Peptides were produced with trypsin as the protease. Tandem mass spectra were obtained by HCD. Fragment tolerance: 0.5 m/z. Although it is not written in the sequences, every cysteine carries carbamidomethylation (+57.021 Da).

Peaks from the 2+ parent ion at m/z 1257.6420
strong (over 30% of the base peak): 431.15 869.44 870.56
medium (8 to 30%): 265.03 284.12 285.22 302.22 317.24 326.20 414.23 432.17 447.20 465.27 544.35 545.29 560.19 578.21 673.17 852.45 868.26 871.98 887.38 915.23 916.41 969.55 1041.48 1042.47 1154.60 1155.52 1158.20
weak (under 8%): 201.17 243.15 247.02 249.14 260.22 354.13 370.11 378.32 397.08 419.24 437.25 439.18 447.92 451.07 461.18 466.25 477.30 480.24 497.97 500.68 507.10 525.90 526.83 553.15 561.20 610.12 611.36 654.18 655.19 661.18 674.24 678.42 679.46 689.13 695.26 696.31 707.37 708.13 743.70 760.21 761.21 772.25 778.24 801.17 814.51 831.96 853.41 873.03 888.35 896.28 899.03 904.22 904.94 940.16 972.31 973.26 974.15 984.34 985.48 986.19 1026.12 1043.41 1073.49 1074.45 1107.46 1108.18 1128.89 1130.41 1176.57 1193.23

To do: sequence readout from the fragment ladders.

The precursor ion (m/z 1257.6420, charge 2+) has a neutral mass of 2513.269 Da.

y ladder (C-terminus first), start = water + proton (19.018):
y2 260.22: +241.20 = possibly K/Q + L/I (order not shown)
y3 317.24: +57.02 = G
y4 431.15: +113.91 = N
y5 544.35: +113.20 = L/I
y6 673.17: +128.82 = E
y8 869.44: +196.27 = possibly P + V (order not shown)
y9 984.34: +114.90 = D
y10 1041.48: +57.14 = G
y11 1154.60: +113.12 = L/I
Whole peptide (MH+) minus the last y ion: 1359.68 = an unassigned stretch

b ions, from the N-terminus, starting at a proton (1.007):
b2 201.17: +200.16 = possibly A + E, or L/I + S, or T + V (order not shown)
b3 302.22: +101.05 = T
b4 465.27: +163.05 = Y
b5 578.21: +112.94 = L/I
b6 707.37: +129.16 = E
b7 778.24: +70.87 = A
b8 915.23: +136.99 = H
b9 972.31: +57.08 = G
b10 1073.49: +101.18 = T
b11 1130.41: +56.92 = G

Joining the ladders at b 1130.41 and y 1154.60: 230.27 = possibly D + D, or E + T, or M + V (order not shown)

Result: <200.16>TYLEAHGTG<230.27>LGD<196.27>ELNG<241.20>, incomplete where a mass is shown. Any L could be I.

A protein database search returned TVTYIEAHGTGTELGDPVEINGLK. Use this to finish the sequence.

Gap 200.16 -> TV (200.116)
Gap 230.27 -> TE (230.090)
Gap 196.27 -> PV (196.121)
Gap 241.20 -> LK (241.179)
The whole peptide comes to 2513.265 Da, against 2513.269 measured.

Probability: 99%
Fragment ions: 869.44 (y8), 870.56 (y8 13C), 431.15 (y4), 544.35 (y5), 317.24 (y3), 673.17 (y6), 447.20 (b4-H2O), 887.38 (a8), 432.17 (y4 13C), 465.27 (b4), 915.23 (b8), 414.23 (y4-NH3), 302.22 (b3), 1154.60 (y11), 284.12 (b3-H2O), 560.19 (b5-H2O), 1041.48 (y10), 871.98 (b17^2+), 578.21 (b5), 852.45 (y8-NH3), 545.29 (y5 13C), 674.24 (y6 13C), 707.37 (b6), 1073.49 (b10), 972.31 (b9), 778.24 (b7), 260.22 (y2), 437.25 (a4), 201.17 (b2), 243.15 (y2-NH3), 1130.41 (b11), 561.20 (b5-H2O 13C), 984.34 (y9), 853.41 (y8-NH3 13C), 466.25 (b4 13C), 985.48 (y9 13C)